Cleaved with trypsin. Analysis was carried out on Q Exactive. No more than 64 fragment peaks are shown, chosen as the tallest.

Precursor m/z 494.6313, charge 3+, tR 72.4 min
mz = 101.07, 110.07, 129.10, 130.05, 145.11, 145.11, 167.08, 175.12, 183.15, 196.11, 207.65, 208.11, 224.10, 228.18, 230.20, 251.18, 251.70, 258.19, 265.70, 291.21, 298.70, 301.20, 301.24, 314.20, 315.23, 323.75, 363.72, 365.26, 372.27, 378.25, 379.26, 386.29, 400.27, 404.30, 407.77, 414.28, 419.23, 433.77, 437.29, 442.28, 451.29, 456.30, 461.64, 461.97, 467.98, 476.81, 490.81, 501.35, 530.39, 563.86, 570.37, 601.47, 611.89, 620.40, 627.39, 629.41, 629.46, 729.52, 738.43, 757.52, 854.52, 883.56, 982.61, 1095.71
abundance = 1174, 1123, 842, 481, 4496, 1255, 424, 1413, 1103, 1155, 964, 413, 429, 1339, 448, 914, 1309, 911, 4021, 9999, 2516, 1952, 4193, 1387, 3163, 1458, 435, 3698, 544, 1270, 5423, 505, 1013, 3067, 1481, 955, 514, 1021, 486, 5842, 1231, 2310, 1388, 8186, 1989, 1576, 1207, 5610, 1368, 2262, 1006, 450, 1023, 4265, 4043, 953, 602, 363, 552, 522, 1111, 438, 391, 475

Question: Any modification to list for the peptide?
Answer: Yes. What should be reported: an iTRAQ 4-plex tag on the N-terminus, an iTRAQ 4-plex tag on K2, phosphorylation on S6 and an iTRAQ 4-plex tag on K9.

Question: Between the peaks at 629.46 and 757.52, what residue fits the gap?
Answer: Gap: 128.06 | Match: glutamine (Q) | Residue mass: 128.06

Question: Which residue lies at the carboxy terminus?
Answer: K = lysine.

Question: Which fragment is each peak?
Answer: [(291.21, "y1+ +K(+144.10)"), (404.30, "y2+ +L"), (501.35, "y3+ +P"), (251.18, "y3++"), (258.19, "b1+ +(+144.10)-I"), (530.39, "b2+ +K(+144.10)"), (265.70, "b2++"), (629.46, "b3+ +V"), (315.23, "b3++"), (757.52, "b4+ +Q"), (379.26, "b4++"), (407.77, "b5++ +G"), (386.29, "y2-H2O+"), (570.37, "y4-H3PO4+"), (627.39, "y5-H3PO4+"), (314.20, "y5-H3PO4++"), (854.52, "y7-H3PO4+"), (563.86, "y8-H3PO4++"), (883.56, "b6-H3PO4+"), (442.28, "b6-H3PO4++"), (490.81, "b7-H3PO4++"), (230.20, "a1+"), (601.47, "a3+"), (729.52, "a4+"), (461.97, "precursor-H3PO4+++"), (372.27, "internal K(+144.10)V"), (101.07, "immonium Q"), (145.11, "intact tag")]

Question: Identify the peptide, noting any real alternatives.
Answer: (+144.10)-IK(+144.10)VQGS(+79.97)PLK(+144.10)
Match confidence: high
Other contenders: -

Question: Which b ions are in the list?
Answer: b1, b2, b3, b4 and b5.